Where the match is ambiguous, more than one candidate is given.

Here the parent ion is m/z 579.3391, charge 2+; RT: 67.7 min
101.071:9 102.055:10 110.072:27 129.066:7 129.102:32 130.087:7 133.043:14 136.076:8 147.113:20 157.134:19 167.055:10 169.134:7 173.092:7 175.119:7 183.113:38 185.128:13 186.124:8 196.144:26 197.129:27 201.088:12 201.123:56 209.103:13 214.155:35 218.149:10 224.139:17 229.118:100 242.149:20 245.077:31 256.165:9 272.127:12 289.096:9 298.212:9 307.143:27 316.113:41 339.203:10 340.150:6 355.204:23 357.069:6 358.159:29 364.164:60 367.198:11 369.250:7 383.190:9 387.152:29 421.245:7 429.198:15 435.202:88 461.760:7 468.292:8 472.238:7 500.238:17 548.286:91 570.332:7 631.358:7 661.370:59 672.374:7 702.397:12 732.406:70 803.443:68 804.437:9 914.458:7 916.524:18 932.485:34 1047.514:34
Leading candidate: QLLTAYLHAK
Probability correct: 99%
Not ruled out: nothing close
Mods: none | Monoisotopic mass: 1156.6604 Da | Precursor error: +2.8 ppm | Share of listed intensity explained: 27% | Bond coverage: 8 of 9
Ion assignments:
* 101.071 = a1
* 110.072 = imm(H)
* 129.102 = y1-H2O
* 130.087 = y1-NH3
* 136.076 = imm(Y)
* 147.113 = y1
* 201.123 = y2-NH3
* 214.155 = a2
* 218.149 = y2
* 224.139 = b2-H2O
* 242.149 = b2
* 355.204 = y3
* 461.760 = b8-H2O²⁺
* 468.292 = y4
* 570.332 = precursor-H2O²⁺
* 631.358 = y5
* 672.374 = b6-H2O
* 702.397 = y6
* 803.443 = y7
* 916.524 = y8

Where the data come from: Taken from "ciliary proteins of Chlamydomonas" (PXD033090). Taxonomy: Chlamydomonas reinhardtii. Conditions of this sample: strain: 21gr (CC-1690, mt+); genotype: wild type; material: cilia. Protease for the digest: trypsin. Spectra from Q Exactive HF, fragmentation method HCD.